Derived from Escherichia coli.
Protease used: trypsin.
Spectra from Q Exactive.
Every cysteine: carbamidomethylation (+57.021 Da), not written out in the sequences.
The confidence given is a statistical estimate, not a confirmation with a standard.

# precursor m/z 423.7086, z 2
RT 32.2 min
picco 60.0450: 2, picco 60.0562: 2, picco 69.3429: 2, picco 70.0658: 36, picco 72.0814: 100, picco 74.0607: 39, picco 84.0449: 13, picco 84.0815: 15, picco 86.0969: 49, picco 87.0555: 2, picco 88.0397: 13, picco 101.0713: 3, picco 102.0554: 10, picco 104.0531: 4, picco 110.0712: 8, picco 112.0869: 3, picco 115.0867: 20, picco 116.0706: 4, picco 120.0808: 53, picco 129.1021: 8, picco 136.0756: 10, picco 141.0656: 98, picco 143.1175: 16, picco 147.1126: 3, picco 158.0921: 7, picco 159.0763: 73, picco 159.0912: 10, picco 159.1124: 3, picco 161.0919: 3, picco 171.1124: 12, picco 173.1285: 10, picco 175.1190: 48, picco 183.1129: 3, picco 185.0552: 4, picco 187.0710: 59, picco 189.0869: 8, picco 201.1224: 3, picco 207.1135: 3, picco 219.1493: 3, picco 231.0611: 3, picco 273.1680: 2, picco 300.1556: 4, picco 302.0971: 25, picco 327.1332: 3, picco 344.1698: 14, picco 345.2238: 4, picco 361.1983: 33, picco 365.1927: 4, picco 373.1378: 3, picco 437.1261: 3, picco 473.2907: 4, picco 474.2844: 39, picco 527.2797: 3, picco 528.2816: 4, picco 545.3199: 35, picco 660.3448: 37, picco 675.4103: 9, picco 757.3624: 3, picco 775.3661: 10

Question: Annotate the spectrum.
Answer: y_1 175.1190, y_2 361.1983, y_3 474.2844, y_4 545.3199, y_4(2+) 273.1680, y_5 660.3448, y_6 775.3661, b_2 187.0710, b_3 302.0971, b_4 373.1378, y_1-NH3 158.0921, y_2-NH3 344.1698, y_6-H2O 757.3624, a_2 159.0763, int DD 231.0611, int DAL 300.1556, imm L/I 86.0969, imm D 88.0397, imm R-NH3 112.0869, imm W 159.0912

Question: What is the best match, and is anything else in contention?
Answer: ADDALWR
Estimated probability: 0.99

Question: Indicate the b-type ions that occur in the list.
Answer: b2, b3 and b4.